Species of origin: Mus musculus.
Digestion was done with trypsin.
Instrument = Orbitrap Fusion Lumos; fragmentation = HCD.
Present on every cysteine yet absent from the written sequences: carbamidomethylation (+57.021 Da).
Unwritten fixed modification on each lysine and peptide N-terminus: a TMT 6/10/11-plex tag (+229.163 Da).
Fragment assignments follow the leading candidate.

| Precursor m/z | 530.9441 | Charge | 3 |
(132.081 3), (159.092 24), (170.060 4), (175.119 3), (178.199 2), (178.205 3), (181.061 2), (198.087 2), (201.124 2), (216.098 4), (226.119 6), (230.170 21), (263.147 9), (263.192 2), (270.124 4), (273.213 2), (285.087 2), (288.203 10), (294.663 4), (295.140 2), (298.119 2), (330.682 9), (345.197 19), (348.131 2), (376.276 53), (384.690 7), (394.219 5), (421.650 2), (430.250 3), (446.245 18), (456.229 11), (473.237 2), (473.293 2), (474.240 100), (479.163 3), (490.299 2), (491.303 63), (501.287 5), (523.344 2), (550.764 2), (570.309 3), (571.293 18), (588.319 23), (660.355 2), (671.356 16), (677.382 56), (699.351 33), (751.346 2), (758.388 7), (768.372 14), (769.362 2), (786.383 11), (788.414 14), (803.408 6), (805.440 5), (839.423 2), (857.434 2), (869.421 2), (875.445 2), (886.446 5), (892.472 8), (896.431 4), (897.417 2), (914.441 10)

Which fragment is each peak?
y_1 376.276 | y_2 491.303 | y_3 677.382 | y_4 805.440 | y_5 892.472 | b_1 345.197 | b_2 474.240 | b_3 571.293 | b_4 699.351 | b_5 786.383 | b_6 914.441 | y_2-H2O 473.293 | y_3-NH3 660.355 | y_3-NH3++ 330.682 | y_4-NH3 788.414 | y_4-H2O++ 394.219 | y_5-NH3 875.445 | b_2-H2O 456.229 | b_5-H2O 768.372 | b_5-NH3 769.362 | b_6-H2O 896.431 | b_6-NH3 897.417 | a_2 446.245 | a_4 671.356 | a_5 758.388 | a_6 886.446 | int. QS-H2O 198.087 | int. QS 216.098 | int. PQ 226.119 | W immonium 159.092 | tag ion 230.170

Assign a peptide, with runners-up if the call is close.
DEPQSQWDK, very strong